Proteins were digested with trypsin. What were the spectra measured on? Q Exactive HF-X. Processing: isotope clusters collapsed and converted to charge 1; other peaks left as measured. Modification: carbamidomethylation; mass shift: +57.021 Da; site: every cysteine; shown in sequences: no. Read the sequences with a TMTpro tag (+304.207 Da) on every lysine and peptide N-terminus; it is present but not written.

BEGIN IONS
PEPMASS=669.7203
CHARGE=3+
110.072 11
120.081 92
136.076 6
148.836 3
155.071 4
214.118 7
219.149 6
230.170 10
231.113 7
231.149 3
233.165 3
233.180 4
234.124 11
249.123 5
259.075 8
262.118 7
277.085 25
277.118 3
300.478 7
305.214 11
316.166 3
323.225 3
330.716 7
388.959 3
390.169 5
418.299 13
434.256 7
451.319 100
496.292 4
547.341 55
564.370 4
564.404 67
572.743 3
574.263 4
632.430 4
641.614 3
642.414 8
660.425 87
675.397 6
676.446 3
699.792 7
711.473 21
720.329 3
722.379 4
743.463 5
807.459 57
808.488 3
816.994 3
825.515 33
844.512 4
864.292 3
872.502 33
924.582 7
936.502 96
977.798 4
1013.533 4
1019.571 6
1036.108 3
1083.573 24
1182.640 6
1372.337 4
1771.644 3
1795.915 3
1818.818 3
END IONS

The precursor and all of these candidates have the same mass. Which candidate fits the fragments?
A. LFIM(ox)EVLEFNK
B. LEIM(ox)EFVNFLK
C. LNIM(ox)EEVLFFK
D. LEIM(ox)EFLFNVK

Candidate B: LEIM(ox)EFVNFLK. Matched ions (b and y): 2 for A, 12 for B, 2 for C and 8 for D.

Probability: 99%
Fragment annotation: y1 (451.319), y2 (564.404), y3 (711.473), y4 (825.515), y5 (924.582), b1 (418.299), b2 (547.341), b3 (660.425), b4 (807.459), b5 (936.502), b6 (1083.573), b7 (1182.640), y4-NH3 (808.488), b3-H2O (642.414), b4-CH4SO (743.463), b5-CH4SO (872.502), b6-CH4SO (1019.571), a3 (632.430), int(VN) (214.118), int(NF-CO) (234.124), int(EF-CO) (249.123), int(M(ox)E-H2O) (259.075), int(NF) (262.118), int(M(ox)E) (277.085), int(EF) (277.118), int(EIM(ox)) (390.169), imm(F) (120.081), tag ion (305.214)